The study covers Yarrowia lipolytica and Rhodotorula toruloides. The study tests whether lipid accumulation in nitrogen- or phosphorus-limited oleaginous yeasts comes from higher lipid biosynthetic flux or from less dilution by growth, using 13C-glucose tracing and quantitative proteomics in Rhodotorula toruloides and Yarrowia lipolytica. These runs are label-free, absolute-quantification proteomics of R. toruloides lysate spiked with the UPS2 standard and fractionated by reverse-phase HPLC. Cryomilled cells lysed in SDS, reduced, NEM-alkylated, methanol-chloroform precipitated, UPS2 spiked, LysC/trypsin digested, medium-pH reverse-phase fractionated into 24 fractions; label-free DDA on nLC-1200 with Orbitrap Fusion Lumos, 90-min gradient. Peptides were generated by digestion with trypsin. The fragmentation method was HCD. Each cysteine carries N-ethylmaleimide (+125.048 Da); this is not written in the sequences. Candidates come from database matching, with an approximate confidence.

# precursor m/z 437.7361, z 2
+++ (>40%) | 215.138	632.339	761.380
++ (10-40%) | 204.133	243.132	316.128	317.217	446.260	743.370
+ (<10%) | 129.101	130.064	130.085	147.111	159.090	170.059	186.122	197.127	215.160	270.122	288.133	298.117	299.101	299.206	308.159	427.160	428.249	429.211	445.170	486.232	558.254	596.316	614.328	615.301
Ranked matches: {"IEWELGK": 0.99}
Mods: none
Bonds covered: 6 of 6
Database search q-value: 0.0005
Order not shown by the fragments: none
Assignments: y(1) (147.111), y(2) (204.133), y(3) (317.217), y(4) (446.260), y(5) (632.339), y(6) (761.380), b(2) (243.132), b(3) (429.211), b(4) (558.254), y(1)-H2O (129.101), y(1)-NH3 (130.085), y(2)-H2O (186.122), y(3)-H2O (299.206), y(4)-H2O (428.249), y(5)-H2O (614.328), y(5)-NH3^2 (308.159), y(6)-H2O (743.370), a(2) (215.138), internal EW-CO (288.133), internal EW-H2O (298.117), internal EW (316.128), internal EWE-H2O (427.160), internal EWE (445.170), internal WELG (486.232), Imm-W (159.090)